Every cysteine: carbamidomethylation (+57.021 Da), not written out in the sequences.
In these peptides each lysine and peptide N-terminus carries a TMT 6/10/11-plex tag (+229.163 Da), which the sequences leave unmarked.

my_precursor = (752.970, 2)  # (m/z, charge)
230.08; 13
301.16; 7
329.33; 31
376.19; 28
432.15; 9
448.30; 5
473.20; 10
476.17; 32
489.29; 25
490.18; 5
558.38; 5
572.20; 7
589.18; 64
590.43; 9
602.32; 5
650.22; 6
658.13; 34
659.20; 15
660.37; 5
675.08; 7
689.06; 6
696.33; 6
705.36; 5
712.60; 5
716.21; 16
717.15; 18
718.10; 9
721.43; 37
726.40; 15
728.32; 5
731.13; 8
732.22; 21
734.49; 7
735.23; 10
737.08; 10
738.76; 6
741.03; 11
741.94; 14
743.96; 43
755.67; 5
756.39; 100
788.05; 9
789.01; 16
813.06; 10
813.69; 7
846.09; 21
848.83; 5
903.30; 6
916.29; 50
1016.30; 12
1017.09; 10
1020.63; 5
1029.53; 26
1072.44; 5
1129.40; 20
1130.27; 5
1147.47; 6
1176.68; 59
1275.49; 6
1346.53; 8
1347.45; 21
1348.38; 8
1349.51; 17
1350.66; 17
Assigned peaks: 376.19 (y1 +K), 489.29 (y2 +L), 602.32 (y3 +L), 756.39 (y5 +PG), 916.29 (y6 +C), 1029.53 (y7 +L), 1176.68 (y8 +F), 329.33 (b1 +V), 476.17 (b2 +F), 589.18 (b3 +L), 903.30 (b6 +CPG), 1016.30 (b7 +L), 1129.40 (b8 +L), 572.20 (b3-NH3), 731.13 (b4-H2O), 301.16 (a1), 448.30 (a2), 743.96 (p-H2O^2), 490.18 (y2 M+1), 1130.27 (b8 M+1)
ID: VFLCPGLLK - 99%
PTMs: only the fixed ones
Matched intensity: 52%
Source protein: Adhesion G protein-coupled receptor L3 (Adgrl3, Q80TS3)
Protein's organism: Mus musculus
Measured neutral mass: 1503.925 Da
Stretches of unproven order: P5-G6

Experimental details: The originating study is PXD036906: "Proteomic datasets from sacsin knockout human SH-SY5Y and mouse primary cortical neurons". The biological material was derived from Mus musculus. The study asks how loss of sacsin, the protein mutated in the inherited cerebellar ataxia ARSACS, causes cellular deficits. Sacsin knockout and wild type human SH-SY5Y cells and mouse primary cortical neurons were profiled by proteome, phosphoproteome, kinome and surfaceome analyses. The single run here is a TMT-multiplexed primary neuron proteome search result that combines both genotypes. The protease here was trypsin. Fragmentation method: CID. Fragment masses are of low resolution, good to about 0.5 m/z.